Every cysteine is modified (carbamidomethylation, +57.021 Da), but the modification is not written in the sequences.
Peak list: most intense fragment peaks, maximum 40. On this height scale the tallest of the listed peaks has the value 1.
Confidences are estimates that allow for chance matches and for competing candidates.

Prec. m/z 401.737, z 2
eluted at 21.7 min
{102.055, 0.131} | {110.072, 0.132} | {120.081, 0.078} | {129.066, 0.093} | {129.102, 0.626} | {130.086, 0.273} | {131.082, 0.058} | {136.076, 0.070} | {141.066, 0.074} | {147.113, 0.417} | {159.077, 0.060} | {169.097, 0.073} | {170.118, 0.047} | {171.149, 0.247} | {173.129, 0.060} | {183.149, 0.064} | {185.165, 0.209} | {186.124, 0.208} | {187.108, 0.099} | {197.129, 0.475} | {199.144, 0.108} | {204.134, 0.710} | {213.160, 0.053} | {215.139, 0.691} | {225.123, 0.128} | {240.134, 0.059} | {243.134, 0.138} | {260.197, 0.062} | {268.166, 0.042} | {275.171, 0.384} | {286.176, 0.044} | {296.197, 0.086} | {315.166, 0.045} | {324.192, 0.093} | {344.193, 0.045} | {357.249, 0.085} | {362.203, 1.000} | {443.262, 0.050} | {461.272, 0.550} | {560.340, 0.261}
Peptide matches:
1) ELVVSAGK (99%)
Modified residues: none
Elemental formula: C35H63N9O12
Intensity explained: 84%
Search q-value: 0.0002
Measured neutral mass: 801.459 Da
Order not fixed by the main ion series: E1-L2
Annotated peaks: 102.055 [a(1)+]; 129.066 [internal AG]; 129.102 [y(1)-H2O+]; 130.086 [y(1)-NH3+]; 131.082 [internal SA-CO]; 141.066 [internal SA-H2O]; 147.113 [y(1)+]; 159.077 [internal SA]; 171.149 [internal VV-CO]; 185.165 [internal LV-CO]; 186.124 [y(2)-H2O+]; 187.108 [y(2)-NH3+]; 199.144 [internal VV]; 204.134 [y(2)+]; 213.160 [internal LV]; 215.139 [a(2)+]; 225.123 [b(2)-H2O+]; 243.134 [b(2)+]; 268.166 [internal VVS-H2O]; 275.171 [y(3)+]; 286.176 [internal VVS]; 315.166 [internal VSAG]; 324.192 [b(3)-H2O+]; 344.193 [y(4)-H2O+]; 362.203 [y(4)+]; 443.262 [y(5)-H2O+]; 461.272 [y(5)+]; 560.340 [y(6)+]

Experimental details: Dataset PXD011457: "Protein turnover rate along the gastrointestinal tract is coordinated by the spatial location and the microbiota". Organism(s): Mus musculus. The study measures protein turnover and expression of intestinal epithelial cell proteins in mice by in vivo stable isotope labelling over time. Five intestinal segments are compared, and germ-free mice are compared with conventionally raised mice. Conditions of this sample: fraction: SAX fraction pH 11. For digestion, trypsin was used. Fragmentation: HCD.